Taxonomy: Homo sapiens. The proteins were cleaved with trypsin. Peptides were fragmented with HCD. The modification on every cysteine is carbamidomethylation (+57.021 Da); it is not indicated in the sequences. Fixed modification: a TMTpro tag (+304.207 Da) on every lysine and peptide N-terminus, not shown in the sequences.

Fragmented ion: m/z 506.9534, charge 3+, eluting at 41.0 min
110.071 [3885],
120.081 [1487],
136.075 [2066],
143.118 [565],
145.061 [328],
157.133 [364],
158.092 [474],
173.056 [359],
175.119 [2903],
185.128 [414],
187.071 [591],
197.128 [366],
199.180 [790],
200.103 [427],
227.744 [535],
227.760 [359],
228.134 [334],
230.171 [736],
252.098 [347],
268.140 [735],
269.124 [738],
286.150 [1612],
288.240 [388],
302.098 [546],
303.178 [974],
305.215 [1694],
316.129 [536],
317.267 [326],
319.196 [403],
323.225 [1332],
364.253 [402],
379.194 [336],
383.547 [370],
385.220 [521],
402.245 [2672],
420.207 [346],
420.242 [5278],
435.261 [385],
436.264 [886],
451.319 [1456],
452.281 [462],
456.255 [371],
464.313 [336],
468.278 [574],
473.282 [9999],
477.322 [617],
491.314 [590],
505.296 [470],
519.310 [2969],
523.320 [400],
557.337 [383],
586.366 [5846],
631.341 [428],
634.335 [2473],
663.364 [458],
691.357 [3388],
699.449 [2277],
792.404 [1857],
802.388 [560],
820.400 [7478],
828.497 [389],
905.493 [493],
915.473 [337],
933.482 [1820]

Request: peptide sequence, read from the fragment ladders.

Taking the precursor at m/z 506.9534 with its charge of 3+, we get a neutral mass of 1517.838 Da.

Reading from the C-terminal end, the y series starts at water plus a proton (19.018):
y1 175.119: +156.101 = R
y2 303.178: +128.059 = Q
y3 402.245: +99.067 = V
y4 473.282: +71.037 = A
y5 586.366: +113.084 = L/I
y6 699.449: +113.083 = L/I
y7 828.497: +129.048 = E
Whole peptide (MH+) minus the last y ion: 690.35 = a stretch that the mass alone does not identify

Start at 1.007 (a proton) and follow the b series from the N-terminus:
b1 420.242: +419.235 = D with the terminal +304.21
b2 519.310: +99.068 = V
b3 634.335: +115.025 = possibly D
b4 691.357: +57.022 = G
b5 820.400: +129.043 = E
b6 933.482: +113.082 = L/I

Result: DV(115.025 Da)GELLAVQR, incomplete where a mass is shown. Leu and Ile weigh the same, so both are written L.

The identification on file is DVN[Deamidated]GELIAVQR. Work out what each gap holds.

- N[Deamidated]: calculated 115.027, observed 115.025
Total: 1517.837 Da calculated, 1517.838 Da from the precursor.

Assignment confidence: 0.99
Ion assignments:
| m/z | ion |
|---|---|
| 473.282 | y4 |
| 820.400 | b5 |
| 586.366 | y5 |
| 420.242 | b1 |
| 691.357 | b4 |
| 519.310 | b2 |
| 175.119 | y1 |
| 402.245 | y3 |
| 634.335 | b3 |
| 699.449 | y6 |
| 792.404 | a5 |
| 933.482 | b6 |
| 305.215 | cleaved tag |
| 286.150 | y2-17 |
| 303.178 | y2 |
| 187.071 | internal GE |
| 491.314 | a2 |
| 802.388 | b5-18 |
| 302.098 | internal N[Deamidated]GE |
| 385.220 | y3-17 |
| 905.493 | a6 |
| 158.092 | y1-17 |
| 663.364 | a4 |
| 185.128 | internal IA |
| 828.497 | y7 |
| 456.255 | y4-17 |
| 157.133 | internal IA-28 |
| 173.056 | internal N[Deamidated]G |
| 915.473 | b6-18 |
| 228.134 | internal VQ |
| 145.061 | internal N[Deamidated]G-28 |